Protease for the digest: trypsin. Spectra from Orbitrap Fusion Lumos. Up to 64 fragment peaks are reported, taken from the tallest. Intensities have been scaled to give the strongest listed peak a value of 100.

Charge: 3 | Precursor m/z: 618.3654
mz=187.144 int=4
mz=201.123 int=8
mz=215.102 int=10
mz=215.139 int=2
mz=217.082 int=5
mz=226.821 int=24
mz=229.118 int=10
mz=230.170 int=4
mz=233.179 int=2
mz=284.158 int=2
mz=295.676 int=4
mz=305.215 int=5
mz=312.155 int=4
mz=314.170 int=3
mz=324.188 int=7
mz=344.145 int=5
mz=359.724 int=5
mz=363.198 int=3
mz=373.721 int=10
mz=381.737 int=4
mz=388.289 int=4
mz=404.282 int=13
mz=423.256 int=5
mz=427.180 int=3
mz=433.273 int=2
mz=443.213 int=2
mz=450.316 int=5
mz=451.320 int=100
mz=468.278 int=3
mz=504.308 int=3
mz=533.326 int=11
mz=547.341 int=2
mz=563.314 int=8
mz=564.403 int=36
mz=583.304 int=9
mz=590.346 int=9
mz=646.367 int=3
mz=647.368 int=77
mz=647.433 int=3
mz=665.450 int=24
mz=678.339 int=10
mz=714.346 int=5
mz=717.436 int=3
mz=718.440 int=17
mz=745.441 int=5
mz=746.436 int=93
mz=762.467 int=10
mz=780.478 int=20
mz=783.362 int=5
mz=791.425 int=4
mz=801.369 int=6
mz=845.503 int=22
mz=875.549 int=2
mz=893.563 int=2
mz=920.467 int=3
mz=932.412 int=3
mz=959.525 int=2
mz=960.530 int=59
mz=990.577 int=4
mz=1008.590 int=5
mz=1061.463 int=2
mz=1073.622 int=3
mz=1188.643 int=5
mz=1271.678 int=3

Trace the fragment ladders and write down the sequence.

Converting the precursor at m/z 618.3654 (3+) to neutral mass gives 1852.074 Da.

y series, reading in from the C-terminus, initial value water plus a proton (19.018):
y1 451.320: +432.302 = K(+304.21)
y2 564.403: +113.083 = L/I
y3 665.450: +101.047 = T
y4 780.478: +115.028 = tentatively D
y5 893.563: +113.085 = L/I
y6 1008.590: +115.027 = D
Intact peptide (MH+) less the final y ion: 844.49 = residues left unassigned

The b-ion series, read from the N-terminus, with a start of 1.007 (one proton):
b1 404.282: +403.275 = V with the terminal +304.21
b2 533.326: +129.044 = E
b3 590.346: +57.020 = G
b4 647.368: +57.022 = G
b5 746.436: +99.068 = V
b6 845.503: +99.067 = V
b7 960.530: +115.027 = D
b8 1073.622: +113.092 = L/I
b9 1188.643: +115.021 = tentatively D
Remaining mass between the last b ion and MH+ - H2O: 646.43 = residues left unassigned

Together the steps give [+304.2071]-VEGGVVDL<115.021>TLK[+304.2071], with each open stretch written as its mass. Read L as L or I.

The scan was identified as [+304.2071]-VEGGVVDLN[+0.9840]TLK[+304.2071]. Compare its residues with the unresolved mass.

- N[+0.9840]: calculated 115.027, observed 115.021
Calculated mass 1852.080 Da; observed 1852.074 Da.

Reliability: firm
Matched peaks: {"451.320": "y(1)", "564.403": "y(2)", "665.450": "y(3)", "780.478": "y(4)", "893.563": "y(5)", "1008.590": "y(6)", "404.282": "b(1)", "533.326": "b(2)", "590.346": "b(3)", "647.368": "b(4)", "746.436": "b(5)", "845.503": "b(6)", "960.530": "b(7)", "1073.622": "b(8)", "1188.643": "b(9)", "762.467": "y(4)-H2O", "381.737": "y(4)-H2O 2+", "875.549": "y(5)-H2O", "990.577": "y(6)-H2O", "1271.678": "b(10)-H2O", "718.440": "a(5)", "187.144": "int(TL-CO)", "201.123": "int(DL-CO)", "215.102": "int(VD)", "215.139": "int(TL)", "217.082": "int(N[+0.9840]T)", "229.118": "int(DL)", "314.170": "int(VVD)", "344.145": "int(DLN[+0.9840])", "443.213": "int(VDLN[+0.9840])", "305.215": "intact tag"}